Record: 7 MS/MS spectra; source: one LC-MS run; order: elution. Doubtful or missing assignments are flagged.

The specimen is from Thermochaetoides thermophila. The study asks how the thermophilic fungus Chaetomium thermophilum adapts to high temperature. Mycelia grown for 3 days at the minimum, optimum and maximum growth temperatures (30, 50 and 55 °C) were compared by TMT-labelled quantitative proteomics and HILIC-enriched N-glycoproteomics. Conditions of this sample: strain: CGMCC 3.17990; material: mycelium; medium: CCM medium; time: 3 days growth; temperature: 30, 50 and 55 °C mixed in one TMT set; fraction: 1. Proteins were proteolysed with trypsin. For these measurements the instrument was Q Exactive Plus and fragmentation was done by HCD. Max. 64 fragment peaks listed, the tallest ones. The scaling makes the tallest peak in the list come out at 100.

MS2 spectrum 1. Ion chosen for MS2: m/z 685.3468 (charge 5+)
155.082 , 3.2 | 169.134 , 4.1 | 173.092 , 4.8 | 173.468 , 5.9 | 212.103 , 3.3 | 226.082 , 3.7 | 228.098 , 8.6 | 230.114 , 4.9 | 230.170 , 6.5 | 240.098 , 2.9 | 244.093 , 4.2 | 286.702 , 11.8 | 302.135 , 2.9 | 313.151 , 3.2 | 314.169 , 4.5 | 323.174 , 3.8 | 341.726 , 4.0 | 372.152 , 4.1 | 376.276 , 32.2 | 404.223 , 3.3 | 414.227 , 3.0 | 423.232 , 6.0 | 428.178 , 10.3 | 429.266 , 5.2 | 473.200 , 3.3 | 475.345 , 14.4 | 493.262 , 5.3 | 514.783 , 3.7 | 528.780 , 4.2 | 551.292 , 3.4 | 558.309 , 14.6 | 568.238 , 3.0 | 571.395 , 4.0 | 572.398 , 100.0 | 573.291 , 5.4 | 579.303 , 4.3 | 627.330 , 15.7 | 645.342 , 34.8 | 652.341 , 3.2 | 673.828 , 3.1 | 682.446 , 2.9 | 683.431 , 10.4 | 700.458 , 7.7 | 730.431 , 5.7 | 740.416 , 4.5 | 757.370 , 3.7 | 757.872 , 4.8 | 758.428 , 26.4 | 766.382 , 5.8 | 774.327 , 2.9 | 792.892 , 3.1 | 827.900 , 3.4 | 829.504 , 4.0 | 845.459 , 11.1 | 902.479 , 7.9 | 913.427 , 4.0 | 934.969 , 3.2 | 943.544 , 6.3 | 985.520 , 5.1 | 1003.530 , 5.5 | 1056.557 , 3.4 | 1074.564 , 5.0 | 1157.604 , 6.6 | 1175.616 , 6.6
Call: [+229.1629]-AQESISGTATPTNDSASTTAETQNEQPVK[+229.1629] selected as M+1
Est. probability: 90%
Other possibilities: [+229.1629]-AQESISGTATPTN[+0.9840]DSASTTAETQNEQPVK[+229.1629] (5%)
Deamidation and a 13C precursor both add about 1 Da.
Molecular formula: C135[13C]8H235N37[15N]2O57 | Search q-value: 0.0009 | Neutral mass: 3421.698 Da (M+1 peak) | Order not fixed by the main ion series: A1-Q2, P11-Q23
Peaks accounted for (best match):
155.082 , 3.2 <int(TA-H2O)> | 169.134 , 4.1 <?> | 173.092 , 4.8 <int(TA)> | 173.468 , 5.9 <?> | 212.103 , 3.3 <int(TQ-H2O)> | 226.082 , 3.7 <int(NE-H2O)> | 228.098 , 8.6 <?> | 230.114 , 4.9 <int(TQ)> | 230.170 , 6.5 <whole tag> | 240.098 , 2.9 <?> | 244.093 , 4.2 <int(NE)> | 286.702 , 11.8 <y3 2+> | 302.135 , 2.9 <int(TAE)> | 313.151 , 3.2 <int(PTN)> | 314.169 , 4.5 <?> | 323.174 , 3.8 <?> | 341.726 , 4.0 <?> | 372.152 , 4.1 <int(QNE)> | 376.276 , 32.2 <y1> | 404.223 , 3.3 <?> | 414.227 , 3.0 <?> | 423.232 , 6.0 <?> | 428.178 , 10.3 <int(PTND)> | 429.266 , 5.2 <b2> | 473.200 , 3.3 <int(ETQN)> | 475.345 , 14.4 <y2> | 493.262 , 5.3 <?> | 514.783 , 3.7 <?> | 528.780 , 4.2 <?> | 551.292 , 3.4 <?> | 558.309 , 14.6 <b3> | 568.238 , 3.0 <?> | 571.395 , 4.0 <?> | 572.398 , 100.0 <y3> | 573.291 , 5.4 <?> | 579.303 , 4.3 <?> | 627.330 , 15.7 <b4-H2O> | 645.342 , 34.8 <b4> | 652.341 , 3.2 <?> | 673.828 , 3.1 <?> | 682.446 , 2.9 <y4-H2O> | 683.431 , 10.4 <y4-NH3> | 700.458 , 7.7 <y4> | 730.431 , 5.7 <a5> | 740.416 , 4.5 <b5-H2O> | 757.370 , 3.7 <?> | 757.872 , 4.8 <?> | 758.428 , 26.4 <b5> | 766.382 , 5.8 <?> | 774.327 , 2.9 <?> | 792.892 , 3.1 <?> | 827.900 , 3.4 <?> | 829.504 , 4.0 <y5> | 845.459 , 11.1 <b6> | 902.479 , 7.9 <b7> | 913.427 , 4.0 <?> | 934.969 , 3.2 <?> | 943.544 , 6.3 <y6> | 985.520 , 5.1 <b8-H2O> | 1003.530 , 5.5 <b8> | 1056.557 , 3.4 <b9-H2O> | 1074.564 , 5.0 <b9> | 1157.604 , 6.6 <b10-H2O> | 1175.616 , 6.6 <b10>

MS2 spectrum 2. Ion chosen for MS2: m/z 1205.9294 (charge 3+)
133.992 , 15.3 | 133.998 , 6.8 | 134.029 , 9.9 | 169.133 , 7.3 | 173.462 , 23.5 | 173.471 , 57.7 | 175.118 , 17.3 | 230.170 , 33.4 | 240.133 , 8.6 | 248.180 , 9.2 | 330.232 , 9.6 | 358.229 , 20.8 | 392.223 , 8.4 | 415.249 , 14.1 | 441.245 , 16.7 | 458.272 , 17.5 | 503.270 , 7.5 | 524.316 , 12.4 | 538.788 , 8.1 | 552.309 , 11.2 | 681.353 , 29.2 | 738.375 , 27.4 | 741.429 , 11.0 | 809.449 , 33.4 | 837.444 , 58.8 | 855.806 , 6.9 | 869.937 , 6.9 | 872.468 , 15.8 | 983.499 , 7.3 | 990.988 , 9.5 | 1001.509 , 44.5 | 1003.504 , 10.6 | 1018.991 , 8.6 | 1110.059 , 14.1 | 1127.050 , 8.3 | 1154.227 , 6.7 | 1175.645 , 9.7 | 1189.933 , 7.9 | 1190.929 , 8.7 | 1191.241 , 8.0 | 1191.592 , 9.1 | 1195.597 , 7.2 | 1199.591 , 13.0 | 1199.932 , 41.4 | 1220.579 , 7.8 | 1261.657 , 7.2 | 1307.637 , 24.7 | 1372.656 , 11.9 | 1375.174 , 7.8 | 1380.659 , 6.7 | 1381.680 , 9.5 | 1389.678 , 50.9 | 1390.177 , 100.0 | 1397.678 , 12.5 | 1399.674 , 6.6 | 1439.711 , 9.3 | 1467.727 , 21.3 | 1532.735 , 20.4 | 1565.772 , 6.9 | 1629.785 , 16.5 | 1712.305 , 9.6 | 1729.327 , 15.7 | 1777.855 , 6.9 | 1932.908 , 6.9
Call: [+229.1629]-QGHEGVPAAVSTQSGPGSGAGRPSPDEMPSVPVSR selected as M+1
Est. probability: 45%
Other possibilities: [+229.1629]-QGHEGVPAAVSTQ[+0.9840]SGPGSGAGRPSPDEMPSVPVSR (40%)
Deamidation and a 13C precursor both add about 1 Da.
Neutral mass: 3614.766 Da (M+1 peak)
Peaks accounted for (best match):
133.992 , 15.3 <?> | 133.998 , 6.8 <?> | 134.029 , 9.9 <?> | 169.133 , 7.3 <?> | 173.462 , 23.5 <?> | 173.471 , 57.7 <?> | 175.118 , 17.3 <y1> | 230.170 , 33.4 <whole tag> | 240.133 , 8.6 <int(PAA)> | 248.180 , 9.2 <?> | 330.232 , 9.6 <a1> | 358.229 , 20.8 <b1> | 392.223 , 8.4 <?> | 415.249 , 14.1 <b2> | 441.245 , 16.7 <y4-NH3> | 458.272 , 17.5 <y4> | 503.270 , 7.5 <b8 2+> | 524.316 , 12.4 <a3> | 538.788 , 8.1 <b9 2+> | 552.309 , 11.2 <b3> | 681.353 , 29.2 <b4> | 738.375 , 27.4 <b5> | 741.429 , 11.0 <y7> | 809.449 , 33.4 <a6> | 837.444 , 58.8 <b6> | 855.806 , 6.9 <?> | 869.937 , 6.9 <y17 2+> | 872.468 , 15.8 <y8> | 983.499 , 7.3 <y9-H2O> | 990.988 , 9.5 <?> | 1001.509 , 44.5 <y9> | 1003.504 , 10.6 <?> | 1018.991 , 8.6 <y21 2+> | 1110.059 , 14.1 <?> | 1127.050 , 8.3 <?> | 1154.227 , 6.7 <?> | 1175.645 , 9.7 <b10> | 1189.933 , 7.9 <?> | 1190.929 , 8.7 <?> | 1191.241 , 8.0 <?> | 1191.592 , 9.1 <?> | 1195.597 , 7.2 <?> | 1199.591 , 13.0 <precursor-H2O 3+> | 1199.932 , 41.4 <precursor-NH3 3+> | 1220.579 , 7.8 <y25 2+> | 1261.657 , 7.2 <?> | 1307.637 , 24.7 <b26 2+> | 1372.656 , 11.9 <?> | 1375.174 , 7.8 <?> | 1380.659 , 6.7 <y13-NH3> | 1381.680 , 9.5 <?> | 1389.678 , 50.9 <y29 2+> | 1390.177 , 100.0 <y29 2+ 13C> | 1397.678 , 12.5 <y13> | 1399.674 , 6.6 <?> | 1439.711 , 9.3 <?> | 1467.727 , 21.3 <y31 2+> | 1532.735 , 20.4 <?> | 1565.772 , 6.9 <?> | 1629.785 , 16.5 <?> | 1712.305 , 9.6 <b34-NH3 2+> | 1729.327 , 15.7 <?> | 1777.855 , 6.9 <?> | 1932.908 , 6.9 <?>

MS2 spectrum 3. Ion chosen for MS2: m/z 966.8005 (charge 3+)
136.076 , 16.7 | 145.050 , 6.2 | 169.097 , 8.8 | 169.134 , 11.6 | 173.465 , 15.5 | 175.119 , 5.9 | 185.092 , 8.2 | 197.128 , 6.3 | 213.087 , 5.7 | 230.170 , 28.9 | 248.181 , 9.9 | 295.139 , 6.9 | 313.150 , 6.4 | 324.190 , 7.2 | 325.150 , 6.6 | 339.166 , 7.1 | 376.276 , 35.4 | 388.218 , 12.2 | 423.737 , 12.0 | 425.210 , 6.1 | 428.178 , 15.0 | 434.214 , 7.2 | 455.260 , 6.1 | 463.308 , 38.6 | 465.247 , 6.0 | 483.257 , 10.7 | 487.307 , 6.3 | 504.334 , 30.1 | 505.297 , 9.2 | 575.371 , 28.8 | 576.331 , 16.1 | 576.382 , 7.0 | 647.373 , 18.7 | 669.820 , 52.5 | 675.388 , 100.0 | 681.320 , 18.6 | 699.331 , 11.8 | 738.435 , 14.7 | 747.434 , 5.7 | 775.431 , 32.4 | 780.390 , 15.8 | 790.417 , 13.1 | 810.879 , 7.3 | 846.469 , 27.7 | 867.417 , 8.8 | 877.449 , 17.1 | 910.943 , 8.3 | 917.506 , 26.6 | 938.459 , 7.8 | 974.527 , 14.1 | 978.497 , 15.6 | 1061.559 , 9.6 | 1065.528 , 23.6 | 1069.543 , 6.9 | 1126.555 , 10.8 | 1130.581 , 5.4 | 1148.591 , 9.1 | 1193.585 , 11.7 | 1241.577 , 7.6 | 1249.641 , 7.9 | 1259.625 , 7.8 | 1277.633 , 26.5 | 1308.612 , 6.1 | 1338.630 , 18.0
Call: [+229.1629]-FQAAQAAGSSEPSQDGASTSDPDSK[+229.1629] selected as M+1
Est. probability: 99%
Molecular formula: C114[13C]8H191N31[15N]2O48 | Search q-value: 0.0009 | Neutral mass: 2897.380 Da (M+1 peak) | Order not fixed by the main ion series: F1-Q2, P12-Q14, G16-A17, P22-D23
Peaks accounted for:
136.076 , 16.7 <?> | 145.050 , 6.2 <?> | 169.097 , 8.8 <?> | 169.134 , 11.6 <?> | 173.465 , 15.5 <?> | 175.119 , 5.9 <?> | 185.092 , 8.2 <int(PS)> | 197.128 , 6.3 <?> | 213.087 , 5.7 <int(DP)> | 230.170 , 28.9 <whole tag> | 248.181 , 9.9 <?> | 295.139 , 6.9 <int(PSQ-H2O)> | 313.150 , 6.4 <int(PSQ)> | 324.190 , 7.2 <?> | 325.150 , 6.6 <?> | 339.166 , 7.1 <?> | 376.276 , 35.4 <y1> | 388.218 , 12.2 <?> | 423.737 , 12.0 <?> | 425.210 , 6.1 <?> | 428.178 , 15.0 <int(PSQD)> | 434.214 , 7.2 <?> | 455.260 , 6.1 <?> | 463.308 , 38.6 <y2> | 465.247 , 6.0 <?> | 483.257 , 10.7 <?> | 487.307 , 6.3 <?> | 504.334 , 30.1 <?> | 505.297 , 9.2 <b2> | 575.371 , 28.8 <?> | 576.331 , 16.1 <b3> | 576.382 , 7.0 <?> | 647.373 , 18.7 <b4> | 669.820 , 52.5 <?> | 675.388 , 100.0 <y4> | 681.320 , 18.6 <?> | 699.331 , 11.8 <?> | 738.435 , 14.7 <?> | 747.434 , 5.7 <a5> | 775.431 , 32.4 <b5> | 780.390 , 15.8 <?> | 790.417 , 13.1 <y5> | 810.879 , 7.3 <y14 2+> | 846.469 , 27.7 <b6> | 867.417 , 8.8 <?> | 877.449 , 17.1 <y6> | 910.943 , 8.3 <?> | 917.506 , 26.6 <b7> | 938.459 , 7.8 <?> | 974.527 , 14.1 <b8> | 978.497 , 15.6 <y7> | 1061.559 , 9.6 <b9> | 1065.528 , 23.6 <y8> | 1069.543 , 6.9 <?> | 1126.555 , 10.8 <?> | 1130.581 , 5.4 <b10-H2O> | 1148.591 , 9.1 <b10> | 1193.585 , 11.7 <y10> | 1241.577 , 7.6 <?> | 1249.641 , 7.9 <a11> | 1259.625 , 7.8 <b11-H2O> | 1277.633 , 26.5 <b11> | 1308.612 , 6.1 <y11> | 1338.630 , 18.0 <?>

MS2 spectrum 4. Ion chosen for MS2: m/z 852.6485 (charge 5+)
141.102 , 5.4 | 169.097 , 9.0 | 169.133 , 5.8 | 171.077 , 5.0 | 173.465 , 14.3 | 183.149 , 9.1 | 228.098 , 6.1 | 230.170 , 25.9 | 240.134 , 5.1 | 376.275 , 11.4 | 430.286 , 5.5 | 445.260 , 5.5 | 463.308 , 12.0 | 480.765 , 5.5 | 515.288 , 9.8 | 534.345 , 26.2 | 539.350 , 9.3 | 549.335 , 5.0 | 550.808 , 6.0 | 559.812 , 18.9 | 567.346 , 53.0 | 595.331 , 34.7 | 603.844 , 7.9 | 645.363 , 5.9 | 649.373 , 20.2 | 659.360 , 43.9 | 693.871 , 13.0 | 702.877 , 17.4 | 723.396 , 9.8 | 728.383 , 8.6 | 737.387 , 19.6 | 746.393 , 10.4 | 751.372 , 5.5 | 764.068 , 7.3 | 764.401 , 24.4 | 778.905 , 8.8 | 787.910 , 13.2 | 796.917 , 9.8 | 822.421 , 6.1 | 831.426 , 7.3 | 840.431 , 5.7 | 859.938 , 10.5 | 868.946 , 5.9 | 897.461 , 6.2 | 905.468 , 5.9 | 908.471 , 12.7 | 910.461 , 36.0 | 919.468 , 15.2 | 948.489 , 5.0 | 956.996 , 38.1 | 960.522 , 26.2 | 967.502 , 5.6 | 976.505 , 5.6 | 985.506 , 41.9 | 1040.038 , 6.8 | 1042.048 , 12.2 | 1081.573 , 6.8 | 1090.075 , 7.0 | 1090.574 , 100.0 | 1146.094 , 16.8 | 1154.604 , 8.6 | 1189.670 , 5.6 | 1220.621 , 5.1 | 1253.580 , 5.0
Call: [+229.1629]-LSHPPQGTAAQSSTSGTIQPLGPPSADRETVPVDDASK[+229.1629] selected as M+1
Est. probability: 99%
Molecular formula: C176[13C]8H299N49[15N]2O64 | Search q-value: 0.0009 | Neutral mass: 4258.206 Da (M+1 peak) | Order not fixed by the main ion series: L1-S2, P4-Q6, G7-A9, S25-D27, R28-V31, P32-V33
Peaks accounted for:
141.102 , 5.4 <?> | 169.097 , 9.0 <?> | 169.133 , 5.8 <?> | 171.077 , 5.0 <?> | 173.465 , 14.3 <?> | 183.149 , 9.1 <?> | 228.098 , 6.1 <?> | 230.170 , 25.9 <whole tag> | 240.134 , 5.1 <?> | 376.275 , 11.4 <y1> | 430.286 , 5.5 <b2> | 445.260 , 5.5 <b6 2+> | 463.308 , 12.0 <y2> | 480.765 , 5.5 <y7 2+> | 515.288 , 9.8 <b8-H2O 2+> | 534.345 , 26.2 <y3> | 539.350 , 9.3 <a3> | 549.335 , 5.0 <b3-H2O> | 550.808 , 6.0 <b9-H2O 2+> | 559.812 , 18.9 <b9 2+> | 567.346 , 53.0 <b3> | 595.331 , 34.7 <b10 2+> | 603.844 , 7.9 <?> | 645.363 , 5.9 <?> | 649.373 , 20.2 <y4> | 659.360 , 43.9 <b11 2+> | 693.871 , 13.0 <b12-H2O 2+> | 702.877 , 17.4 <b12 2+> | 723.396 , 9.8 <y11 2+> | 728.383 , 8.6 <?> | 737.387 , 19.6 <b13-H2O 2+> | 746.393 , 10.4 <b13 2+> | 751.372 , 5.5 <?> | 764.068 , 7.3 <?> | 764.401 , 24.4 <y5> | 778.905 , 8.8 <?> | 787.910 , 13.2 <b14-H2O 2+> | 796.917 , 9.8 <b14 2+> | 822.421 , 6.1 <?> | 831.426 , 7.3 <b15-H2O 2+> | 840.431 , 5.7 <b15 2+> | 859.938 , 10.5 <y14 2+> | 868.946 , 5.9 <b16 2+> | 897.461 , 6.2 <?> | 905.468 , 5.9 <?> | 908.471 , 12.7 <y15 2+> | 910.461 , 36.0 <b17-H2O 2+> | 919.468 , 15.2 <b17 2+> | 948.489 , 5.0 <y16-NH3 2+> | 956.996 , 38.1 <y16 2+> | 960.522 , 26.2 <y7> | 967.502 , 5.6 <b18-NH3 2+> | 976.505 , 5.6 <y17-H2O 2+> | 985.506 , 41.9 <y17 2+> | 1040.038 , 6.8 <b19 2+> | 1042.048 , 12.2 <y18 2+> | 1081.573 , 6.8 <y19-H2O 2+> | 1090.075 , 7.0 <?> | 1090.574 , 100.0 <y19 2+> | 1146.094 , 16.8 <y20-NH3 2+> | 1154.604 , 8.6 <y20 2+> | 1189.670 , 5.6 <?> | 1220.621 , 5.1 <?> | 1253.580 , 5.0 <?>

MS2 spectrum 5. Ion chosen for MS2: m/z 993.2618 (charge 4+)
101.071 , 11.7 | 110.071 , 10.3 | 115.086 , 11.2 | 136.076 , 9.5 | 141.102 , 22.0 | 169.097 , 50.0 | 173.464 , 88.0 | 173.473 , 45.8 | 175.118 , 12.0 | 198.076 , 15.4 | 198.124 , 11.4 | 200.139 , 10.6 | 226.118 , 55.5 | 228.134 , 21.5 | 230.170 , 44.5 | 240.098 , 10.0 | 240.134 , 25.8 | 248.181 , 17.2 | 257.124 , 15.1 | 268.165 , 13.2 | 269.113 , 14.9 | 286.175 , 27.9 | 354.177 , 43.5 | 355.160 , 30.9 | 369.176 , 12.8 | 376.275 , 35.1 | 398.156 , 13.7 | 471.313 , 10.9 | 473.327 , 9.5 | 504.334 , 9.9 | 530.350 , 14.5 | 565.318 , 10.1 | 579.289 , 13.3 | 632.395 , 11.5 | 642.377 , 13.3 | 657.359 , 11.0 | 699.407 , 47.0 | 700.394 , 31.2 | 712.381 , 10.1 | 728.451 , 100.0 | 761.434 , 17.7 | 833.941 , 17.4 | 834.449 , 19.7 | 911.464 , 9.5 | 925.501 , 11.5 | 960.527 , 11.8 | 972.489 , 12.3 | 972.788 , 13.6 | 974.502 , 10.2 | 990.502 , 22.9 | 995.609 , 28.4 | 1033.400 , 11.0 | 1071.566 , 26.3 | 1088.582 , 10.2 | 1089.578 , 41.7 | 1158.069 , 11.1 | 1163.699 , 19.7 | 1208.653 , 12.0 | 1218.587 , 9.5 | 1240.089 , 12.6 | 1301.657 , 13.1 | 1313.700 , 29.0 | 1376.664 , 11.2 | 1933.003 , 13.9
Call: [+229.1629]-QLPMPQ[+0.9840]TSQQQQVPQQPQPQQPQQAQEQQK[+229.1629] selected as M+1
Est. probability: 55%
Neutral mass: 3969.018 Da (M+1 peak)
Peaks accounted for:
101.071 , 11.7 <imm. Q> | 110.071 , 10.3 <?> | 115.086 , 11.2 <?> | 136.076 , 9.5 <?> | 141.102 , 22.0 <?> | 169.097 , 50.0 <?> | 173.464 , 88.0 <?> | 173.473 , 45.8 <?> | 175.118 , 12.0 <?> | 198.076 , 15.4 <?> | 198.124 , 11.4 <?> | 200.139 , 10.6 <?> | 226.118 , 55.5 <?> | 228.134 , 21.5 <?> | 230.170 , 44.5 <whole tag> | 240.098 , 10.0 <?> | 240.134 , 25.8 <?> | 248.181 , 17.2 <?> | 257.124 , 15.1 <?> | 268.165 , 13.2 <?> | 269.113 , 14.9 <?> | 286.175 , 27.9 <?> | 354.177 , 43.5 <?> | 355.160 , 30.9 <?> | 369.176 , 12.8 <?> | 376.275 , 35.1 <y1> | 398.156 , 13.7 <?> | 471.313 , 10.9 <b2> | 473.327 , 9.5 <?> | 504.334 , 9.9 <y2> | 530.350 , 14.5 <?> | 565.318 , 10.1 <?> | 579.289 , 13.3 <?> | 632.395 , 11.5 <y3> | 642.377 , 13.3 <?> | 657.359 , 11.0 <y9 2+> | 699.407 , 47.0 <b4> | 700.394 , 31.2 <?> | 712.381 , 10.1 <y10-H2O 2+> | 728.451 , 100.0 <?> | 761.434 , 17.7 <y4> | 833.941 , 17.4 <y12 2+> | 834.449 , 19.7 <y12 2+ 13C> | 911.464 , 9.5 <?> | 925.501 , 11.5 <b6> | 960.527 , 11.8 <y6> | 972.489 , 12.3 <?> | 972.788 , 13.6 <?> | 974.502 , 10.2 <?> | 990.502 , 22.9 <?> | 995.609 , 28.4 <?> | 1033.400 , 11.0 <?> | 1071.566 , 26.3 <y7-NH3> | 1088.582 , 10.2 <y7> | 1089.578 , 41.7 <y7 13C> | 1158.069 , 11.1 <?> | 1163.699 , 19.7 <?> | 1208.653 , 12.0 <?> | 1218.587 , 9.5 <?> | 1240.089 , 12.6 <?> | 1301.657 , 13.1 <?> | 1313.700 , 29.0 <y9> | 1376.664 , 11.2 <?> | 1933.003 , 13.9 <?>

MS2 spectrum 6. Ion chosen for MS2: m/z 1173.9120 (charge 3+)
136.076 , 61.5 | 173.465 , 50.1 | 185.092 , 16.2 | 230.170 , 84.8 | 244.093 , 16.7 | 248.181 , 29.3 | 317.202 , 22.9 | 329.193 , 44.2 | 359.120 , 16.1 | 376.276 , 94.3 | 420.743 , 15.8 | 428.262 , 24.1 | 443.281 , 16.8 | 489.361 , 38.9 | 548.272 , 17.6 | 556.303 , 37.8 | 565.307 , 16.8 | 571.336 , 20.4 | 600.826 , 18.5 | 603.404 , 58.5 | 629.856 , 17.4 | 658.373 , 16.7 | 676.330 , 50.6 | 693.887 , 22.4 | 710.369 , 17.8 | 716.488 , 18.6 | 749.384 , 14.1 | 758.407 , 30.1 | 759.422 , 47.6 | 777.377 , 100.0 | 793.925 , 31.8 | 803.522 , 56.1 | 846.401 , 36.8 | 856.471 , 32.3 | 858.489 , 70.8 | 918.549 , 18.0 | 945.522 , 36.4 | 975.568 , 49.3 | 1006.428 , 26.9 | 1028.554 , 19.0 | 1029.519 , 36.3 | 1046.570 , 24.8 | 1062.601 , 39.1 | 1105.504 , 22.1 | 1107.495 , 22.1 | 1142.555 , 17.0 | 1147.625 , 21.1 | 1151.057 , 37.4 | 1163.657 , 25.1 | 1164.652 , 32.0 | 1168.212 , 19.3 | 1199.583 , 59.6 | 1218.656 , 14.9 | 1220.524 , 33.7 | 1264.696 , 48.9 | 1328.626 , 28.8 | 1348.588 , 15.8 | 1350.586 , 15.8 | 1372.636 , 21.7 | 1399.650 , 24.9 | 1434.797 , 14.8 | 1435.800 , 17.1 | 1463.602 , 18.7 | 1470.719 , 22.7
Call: [+229.1629]-NVQSTVSTTANSSVSSPTAAAEGGNDWLEVGPR selected as M+1
Est. probability: 98%
Molecular formula: C144[13C]4H237N42[15N]O56 | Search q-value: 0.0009 | Neutral mass: 3518.714 Da (M+1 peak) | Order not fixed by the main ion series: N1-V2, N11-A20, G24-D26, W27-E29, G31-R33
Peaks accounted for:
136.076 , 61.5 <?> | 173.465 , 50.1 <?> | 185.092 , 16.2 <?> | 230.170 , 84.8 <whole tag> | 244.093 , 16.7 <int(EGG)> | 248.181 , 29.3 <?> | 317.202 , 22.9 <?> | 329.193 , 44.2 <y3> | 359.120 , 16.1 <?> | 376.276 , 94.3 <?> | 420.743 , 15.8 <?> | 428.262 , 24.1 <y4> | 443.281 , 16.8 <b2> | 489.361 , 38.9 <?> | 548.272 , 17.6 <?> | 556.303 , 37.8 <?> | 565.307 , 16.8 <?> | 571.336 , 20.4 <b3> | 600.826 , 18.5 <?> | 603.404 , 58.5 <?> | 629.856 , 17.4 <?> | 658.373 , 16.7 <b4> | 676.330 , 50.6 <?> | 693.887 , 22.4 <?> | 710.369 , 17.8 <?> | 716.488 , 18.6 <?> | 749.384 , 14.1 <?> | 758.407 , 30.1 <?> | 759.422 , 47.6 <b5> | 777.377 , 100.0 <?> | 793.925 , 31.8 <?> | 803.522 , 56.1 <?> | 846.401 , 36.8 <?> | 856.471 , 32.3 <y7> | 858.489 , 70.8 <b6> | 918.549 , 18.0 <?> | 945.522 , 36.4 <b7> | 975.568 , 49.3 <?> | 1006.428 , 26.9 <?> | 1028.554 , 19.0 <b8-H2O> | 1029.519 , 36.3 <?> | 1046.570 , 24.8 <b8> | 1062.601 , 39.1 <?> | 1105.504 , 22.1 <?> | 1107.495 , 22.1 <?> | 1142.555 , 17.0 <y10> | 1147.625 , 21.1 <b9> | 1151.057 , 37.4 <?> | 1163.657 , 25.1 <?> | 1164.652 , 32.0 <?> | 1168.212 , 19.3 <?> | 1199.583 , 59.6 <y11> | 1218.656 , 14.9 <b10> | 1220.524 , 33.7 <?> | 1264.696 , 48.9 <?> | 1328.626 , 28.8 <y12> | 1348.588 , 15.8 <?> | 1350.586 , 15.8 <?> | 1372.636 , 21.7 <?> | 1399.650 , 24.9 <y13> | 1434.797 , 14.8 <?> | 1435.800 , 17.1 <?> | 1463.602 , 18.7 <?> | 1470.719 , 22.7 <?>

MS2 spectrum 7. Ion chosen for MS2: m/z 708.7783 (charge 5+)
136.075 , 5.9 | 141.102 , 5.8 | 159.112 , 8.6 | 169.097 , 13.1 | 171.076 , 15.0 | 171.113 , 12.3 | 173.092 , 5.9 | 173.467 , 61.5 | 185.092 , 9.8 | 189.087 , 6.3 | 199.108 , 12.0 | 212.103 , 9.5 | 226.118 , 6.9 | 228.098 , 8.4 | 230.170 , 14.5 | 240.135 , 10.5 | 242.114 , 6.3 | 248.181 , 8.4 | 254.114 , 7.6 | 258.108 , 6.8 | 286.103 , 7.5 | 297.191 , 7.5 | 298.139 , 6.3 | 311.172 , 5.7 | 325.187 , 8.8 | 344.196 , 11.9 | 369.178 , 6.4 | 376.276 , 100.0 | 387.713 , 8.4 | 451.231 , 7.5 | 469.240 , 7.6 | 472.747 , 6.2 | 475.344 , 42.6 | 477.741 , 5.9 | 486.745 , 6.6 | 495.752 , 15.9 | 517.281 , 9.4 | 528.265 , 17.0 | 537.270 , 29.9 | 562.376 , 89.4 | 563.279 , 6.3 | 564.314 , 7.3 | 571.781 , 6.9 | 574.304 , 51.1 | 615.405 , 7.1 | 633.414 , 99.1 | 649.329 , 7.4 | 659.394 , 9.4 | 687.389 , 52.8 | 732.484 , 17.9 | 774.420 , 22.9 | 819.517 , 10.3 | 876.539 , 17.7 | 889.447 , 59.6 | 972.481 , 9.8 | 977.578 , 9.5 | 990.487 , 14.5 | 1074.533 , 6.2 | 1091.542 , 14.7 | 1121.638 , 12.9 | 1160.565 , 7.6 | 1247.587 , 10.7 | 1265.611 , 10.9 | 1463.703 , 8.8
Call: [+229.1629]-EASGLSDTTSSPTPGGLGSLSTALGSTGSVASVK[+229.1629] selected as M+2
Est. probability: 99%
Molecular formula: C143[13C]8H255N37[15N]2O57 | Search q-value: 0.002 | Neutral mass: 3538.855 Da (M+2 peak) | Order not fixed by the main ion series: E1-S3, P12-T13, P14-L24, G25-S26
Peaks accounted for:
136.075 , 5.9 <?> | 141.102 , 5.8 <?> | 159.112 , 8.6 <?> | 169.097 , 13.1 <?> | 171.076 , 15.0 <int(TS-H2O)> | 171.113 , 12.3 <int(GL)> | 173.092 , 5.9 <int(TA)> | 173.467 , 61.5 <?> | 185.092 , 9.8 <int(SP)> | 189.087 , 6.3 <int(TS)> | 199.108 , 12.0 <int(PT)> | 212.103 , 9.5 <int(PGG)> | 226.118 , 6.9 <?> | 228.098 , 8.4 <?> | 230.170 , 14.5 <whole tag> | 240.135 , 10.5 <?> | 242.114 , 6.3 <?> | 248.181 , 8.4 <?> | 254.114 , 7.6 <?> | 258.108 , 6.8 <?> | 286.103 , 7.5 <?> | 297.191 , 7.5 <?> | 298.139 , 6.3 <?> | 311.172 , 5.7 <?> | 325.187 , 8.8 <int(PGGL)> | 344.196 , 11.9 <?> | 369.178 , 6.4 <?> | 376.276 , 100.0 <y1> | 387.713 , 8.4 <?> | 451.231 , 7.5 <?> | 469.240 , 7.6 <int(PGGLGS)> | 472.747 , 6.2 <?> | 475.344 , 42.6 <y2> | 477.741 , 5.9 <?> | 486.745 , 6.6 <?> | 495.752 , 15.9 <?> | 517.281 , 9.4 <b3> | 528.265 , 17.0 <?> | 537.270 , 29.9 <?> | 562.376 , 89.4 <y3> | 563.279 , 6.3 <?> | 564.314 , 7.3 <?> | 571.781 , 6.9 <?> | 574.304 , 51.1 <b4> | 615.405 , 7.1 <y4-H2O> | 633.414 , 99.1 <y4> | 649.329 , 7.4 <?> | 659.394 , 9.4 <a5> | 687.389 , 52.8 <b5> | 732.484 , 17.9 <y5> | 774.420 , 22.9 <b6> | 819.517 , 10.3 <y6> | 876.539 , 17.7 <y7> | 889.447 , 59.6 <b7> | 972.481 , 9.8 <b8-H2O> | 977.578 , 9.5 <y8> | 990.487 , 14.5 <b8> | 1074.533 , 6.2 <?> | 1091.542 , 14.7 <b9> | 1121.638 , 12.9 <y10> | 1160.565 , 7.6 <b10-H2O> | 1247.587 , 10.7 <b11-H2O> | 1265.611 , 10.9 <b11> | 1463.703 , 8.8 <b13>